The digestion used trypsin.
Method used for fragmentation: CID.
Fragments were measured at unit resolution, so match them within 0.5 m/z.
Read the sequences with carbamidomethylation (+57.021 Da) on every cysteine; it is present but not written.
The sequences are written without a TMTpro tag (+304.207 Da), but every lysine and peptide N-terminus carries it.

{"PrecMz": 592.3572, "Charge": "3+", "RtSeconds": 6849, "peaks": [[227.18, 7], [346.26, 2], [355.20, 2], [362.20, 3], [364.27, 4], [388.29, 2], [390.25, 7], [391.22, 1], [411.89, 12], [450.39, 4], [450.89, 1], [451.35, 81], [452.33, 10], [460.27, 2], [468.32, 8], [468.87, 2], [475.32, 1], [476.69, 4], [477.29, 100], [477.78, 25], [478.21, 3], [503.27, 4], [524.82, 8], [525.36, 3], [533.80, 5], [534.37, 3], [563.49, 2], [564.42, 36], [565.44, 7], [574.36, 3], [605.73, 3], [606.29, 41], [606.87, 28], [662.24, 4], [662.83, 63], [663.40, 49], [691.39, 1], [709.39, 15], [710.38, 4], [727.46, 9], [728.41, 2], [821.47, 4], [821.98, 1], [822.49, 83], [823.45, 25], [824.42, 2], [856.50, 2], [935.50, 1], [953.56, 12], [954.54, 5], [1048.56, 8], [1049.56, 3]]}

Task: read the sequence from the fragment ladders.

The neutral mass calculated from the precursor m/z 592.3572 and charge 3+ is 1774.050 Da.

The y ions, taken from the C-terminus, build up from water plus a proton (19.018):
y1 451.35: +432.33 = K(+304.21)
y2 564.42: +113.07 = L/I
y3 727.46: +163.04 = Y
y4 856.50: +129.04 = E
y5 953.56: +97.06 = P
From the last y ion to the intact peptide (MH+): 821.50 = unidentified residues

Starting from a proton (1.007), the b series reads from the N-terminus:
b? 709.39: +708.38 = unidentified residues
b? 822.49: +113.10 = L/I
b? 1048.56: +226.07 = maybe E + P, or L/I + L/I; order not shown
Between the last b ion and the whole peptide (MH+ - H2O): 708.49 = unidentified residues

What the steps support is <708.38>LPEYLK; they leave the rest open. Read L as L or I.

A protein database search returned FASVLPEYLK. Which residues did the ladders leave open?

(tmtpro)-FASV accounts for the 708.38 gap (calc. 708.413).
The peptide's calculated mass is 1774.053 Da.

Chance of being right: 0.99
Peak annotations: 477.29 = y5++, 822.49 = b5+, 451.35 = y1+, 662.83 = b9++ or y9++, 606.29 = b8++, 564.42 = y2+, 823.45 = b5+ isotope, 709.39 = b4+, 411.89 = b5++, 953.56 = y5+, 727.46 = y3+, 468.32 = y5-H2O++, 1048.56 = b7+, 565.44 = y2+ isotope, 954.54 = y5+ isotope, 533.80 = y6++, 710.38 = b4+ isotope, 364.27 = y3++, 1049.56 = b7+ isotope, 574.36 = y7-H2O++, 728.41 = y3+ isotope, 460.27 = b6++, 856.50 = y4+